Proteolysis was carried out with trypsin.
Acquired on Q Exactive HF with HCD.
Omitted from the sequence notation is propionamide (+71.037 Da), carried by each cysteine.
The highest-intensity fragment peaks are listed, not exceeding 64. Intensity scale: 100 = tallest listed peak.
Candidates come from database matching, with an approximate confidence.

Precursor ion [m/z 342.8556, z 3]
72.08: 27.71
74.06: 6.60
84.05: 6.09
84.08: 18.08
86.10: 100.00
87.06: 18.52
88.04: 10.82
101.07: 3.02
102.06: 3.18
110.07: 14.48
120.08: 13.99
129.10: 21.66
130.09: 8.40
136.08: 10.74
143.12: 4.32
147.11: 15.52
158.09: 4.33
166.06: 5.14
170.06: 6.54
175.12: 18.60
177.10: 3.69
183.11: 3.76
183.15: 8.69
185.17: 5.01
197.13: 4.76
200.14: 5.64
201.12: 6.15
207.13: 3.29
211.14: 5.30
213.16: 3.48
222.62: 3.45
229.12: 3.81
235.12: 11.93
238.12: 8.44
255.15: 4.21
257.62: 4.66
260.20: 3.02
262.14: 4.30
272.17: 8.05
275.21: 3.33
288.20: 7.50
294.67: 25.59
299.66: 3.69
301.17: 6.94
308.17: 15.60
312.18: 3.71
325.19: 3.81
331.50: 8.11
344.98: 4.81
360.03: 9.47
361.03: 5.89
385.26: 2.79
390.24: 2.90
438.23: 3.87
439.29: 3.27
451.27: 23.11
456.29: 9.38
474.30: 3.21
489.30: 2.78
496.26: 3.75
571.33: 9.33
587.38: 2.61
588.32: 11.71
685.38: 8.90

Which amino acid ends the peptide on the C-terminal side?
R, that is, arginine.

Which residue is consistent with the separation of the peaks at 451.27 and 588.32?
The spacing comes out at 137.05. That corresponds to histidine (H), residue mass 137.06.

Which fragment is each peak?
ion	m/z
y1 +R	175.12
y2 +L	288.20
y3 +Y	451.27
y4 +H	588.32
y4^2	294.67
y5 +P	685.38
y1-17	158.09
a1	87.06
internal-IP-28	183.15
internal-PH-28	207.13
internal-IP	211.14
internal-PH	235.12
immonium L/I	86.10
immonium H	110.07
immonium Y	136.08

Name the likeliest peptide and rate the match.
NGGIPHYLR
Est. probability: 0.98

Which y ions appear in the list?
y1, y2, y3, y4 and y5.

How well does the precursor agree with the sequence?
Theory gives m/z 342.8542; the error is then +4.2 ppm.

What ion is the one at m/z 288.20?
Identity of m/z 288.20: y2 - the last 2 residues (LR), charge 1+.

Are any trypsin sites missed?
No missed cleavages.